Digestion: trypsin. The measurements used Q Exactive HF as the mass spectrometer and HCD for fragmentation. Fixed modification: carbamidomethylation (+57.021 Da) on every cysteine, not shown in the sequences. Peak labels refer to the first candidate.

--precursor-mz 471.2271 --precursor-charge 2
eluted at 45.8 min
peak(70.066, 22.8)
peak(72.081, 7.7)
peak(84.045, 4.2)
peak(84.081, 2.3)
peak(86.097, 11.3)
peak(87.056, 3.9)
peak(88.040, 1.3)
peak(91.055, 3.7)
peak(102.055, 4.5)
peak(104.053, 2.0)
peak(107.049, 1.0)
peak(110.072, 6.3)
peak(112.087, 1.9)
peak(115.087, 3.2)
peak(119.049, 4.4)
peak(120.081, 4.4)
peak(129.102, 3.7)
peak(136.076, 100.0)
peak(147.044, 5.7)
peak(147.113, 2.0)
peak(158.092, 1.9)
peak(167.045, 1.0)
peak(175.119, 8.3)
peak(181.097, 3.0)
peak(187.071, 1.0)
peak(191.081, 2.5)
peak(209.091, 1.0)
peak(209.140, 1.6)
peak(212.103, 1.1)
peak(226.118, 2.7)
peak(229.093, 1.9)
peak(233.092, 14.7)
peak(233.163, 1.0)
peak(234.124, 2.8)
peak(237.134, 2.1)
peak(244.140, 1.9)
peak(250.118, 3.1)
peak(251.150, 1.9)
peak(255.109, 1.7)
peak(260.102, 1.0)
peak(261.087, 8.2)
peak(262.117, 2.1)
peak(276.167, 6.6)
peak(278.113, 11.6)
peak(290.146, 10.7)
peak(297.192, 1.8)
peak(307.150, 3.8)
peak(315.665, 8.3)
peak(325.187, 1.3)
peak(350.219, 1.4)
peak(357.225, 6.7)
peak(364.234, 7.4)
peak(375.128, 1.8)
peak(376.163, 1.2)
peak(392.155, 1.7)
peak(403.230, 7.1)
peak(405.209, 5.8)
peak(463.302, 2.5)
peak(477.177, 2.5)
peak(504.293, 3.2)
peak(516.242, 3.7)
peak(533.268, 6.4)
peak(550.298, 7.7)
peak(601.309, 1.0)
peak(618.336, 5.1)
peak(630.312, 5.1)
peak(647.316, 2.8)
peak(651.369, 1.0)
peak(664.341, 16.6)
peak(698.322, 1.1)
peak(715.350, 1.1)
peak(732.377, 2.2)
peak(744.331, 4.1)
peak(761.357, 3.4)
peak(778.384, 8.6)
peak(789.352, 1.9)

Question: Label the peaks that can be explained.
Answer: 86.10 immonium L/I; 87.06 immonium N; 112.09 immonium R-17; 120.08 immonium F; 136.08 immonium Y; 158.09 y(1)-17; 175.12 y(1); 229.09 internal NN; 234.12 internal NF-28; 250.12 a(2); 260.10 b(2)-18; 261.09 b(2)-17; 262.12 internal NF; 278.11 b(2); 290.15 y(2); 375.13 b(3)-17; 376.16 internal NNF; 392.16 b(3); 403.23 y(3); 533.27 y(4)-17; 550.30 y(4); 647.32 y(5)-17; 664.34 y(5); 761.36 y(6)-17; 778.38 y(6)

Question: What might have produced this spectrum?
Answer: YNNFIS[Formyl]R
Estimated probability: 90%
Runners-up: -

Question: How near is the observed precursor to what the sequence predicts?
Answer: theoretical_mz=471.2274; error=-0.7 ppm.

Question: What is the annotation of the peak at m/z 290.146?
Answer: m/z 290.146, ion y(2), the last 2 residues (SR), charge 1+.